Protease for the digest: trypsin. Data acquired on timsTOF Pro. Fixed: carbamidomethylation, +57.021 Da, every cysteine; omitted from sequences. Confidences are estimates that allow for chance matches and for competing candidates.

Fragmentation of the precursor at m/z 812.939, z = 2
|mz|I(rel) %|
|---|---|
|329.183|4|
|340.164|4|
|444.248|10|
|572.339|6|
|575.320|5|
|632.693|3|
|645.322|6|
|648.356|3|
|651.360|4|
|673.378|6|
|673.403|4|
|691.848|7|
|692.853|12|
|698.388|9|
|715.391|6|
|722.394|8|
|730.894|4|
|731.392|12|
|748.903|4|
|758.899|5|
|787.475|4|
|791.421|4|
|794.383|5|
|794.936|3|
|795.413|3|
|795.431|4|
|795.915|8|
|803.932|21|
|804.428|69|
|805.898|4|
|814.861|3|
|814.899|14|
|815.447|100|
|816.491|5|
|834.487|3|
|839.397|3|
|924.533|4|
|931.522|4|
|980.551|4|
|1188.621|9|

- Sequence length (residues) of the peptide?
  Residue count: 15.

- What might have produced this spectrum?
  QTTSNLGHLTKPSIQ
How sure: confident
Close rivals: none in contention

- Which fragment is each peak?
  - 329.183: y3-18
- 444.248: y4
- 572.339: y5
- 645.322: b6
- 673.378: y6
- 698.388: y13^2
- 730.894: b14-18^2
- 731.392: b14-17^2
- 748.903: y14^2
- 803.932: prec-18^2
- 804.428: prec-17^2
- 839.397: b8
- 980.551: y9

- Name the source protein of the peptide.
  26S proteasome non-ATPase regulatory subunit 14 (EDS130_LOCUS2879, A0A813Q5W6, Adineta ricciae), residues 195 to 209; the same sequence is also encoded elsewhere (other genes: 10).

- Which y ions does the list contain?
  y4, y5, y6, y9, y13 and y14.

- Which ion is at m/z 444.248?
  The ion y4 accounts for m/z 444.248: the last 4 residues (PSIQ), charge 1+.

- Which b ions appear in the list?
  b6 and b8.